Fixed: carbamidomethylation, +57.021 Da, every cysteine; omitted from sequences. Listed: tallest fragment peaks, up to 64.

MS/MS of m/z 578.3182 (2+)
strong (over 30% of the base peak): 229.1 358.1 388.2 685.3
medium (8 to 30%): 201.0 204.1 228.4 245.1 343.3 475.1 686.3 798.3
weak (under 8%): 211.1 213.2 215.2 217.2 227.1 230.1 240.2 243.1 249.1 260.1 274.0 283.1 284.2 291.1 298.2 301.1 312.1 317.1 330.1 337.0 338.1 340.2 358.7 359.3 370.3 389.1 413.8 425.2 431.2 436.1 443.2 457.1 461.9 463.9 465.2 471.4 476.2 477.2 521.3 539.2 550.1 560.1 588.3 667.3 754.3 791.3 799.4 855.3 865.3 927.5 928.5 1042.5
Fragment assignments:
204.1,y2+ +GK
291.1,y3+ +S
388.2,y4+ +P
475.1,y5+ +S
588.3,y6+ +L
685.3,y7+ +P
343.3,y7++
798.3,y8+ +L
927.5,y9+ +E
1042.5,y10+ +D
229.1,b2+ +LD
358.1,b3+ +E
865.3,b8+
457.1,y5-H2O+
667.3,y7-H2O+
211.1,b2-H2O+
340.2,b3-H2O+
550.1,b5-H2O+
201.0,a2+
330.1,a3+
443.2,a4+
389.1,y4+ 13C
476.2,y5+ 13C
686.3,y7+ 13C
799.4,y8+ 13C
928.5,y9+ 13C
Matches:
* LDELPLSPSGK | confident, 99%
Mods: none
Calculated mass: 1154.6183 Da
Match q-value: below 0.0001
Protein's organism: Bacillus subtilis
Neutral mass: 1154.622 Da
Residues whose order the peaks leave open: G10-K11

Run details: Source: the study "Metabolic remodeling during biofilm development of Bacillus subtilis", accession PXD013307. The sample material stems from Bacillus subtilis subsp. subtilis NCIB 3610 = ATCC 6051 = DSM 10. Sample details: strain: NCIB 3610; material: pellicle biofilm cells; time: 28 h. Digestion of the proteins employed trypsin. For these spectra the fragmentation method was HCD. The fragment scans are low resolution (about ±0.5 m/z).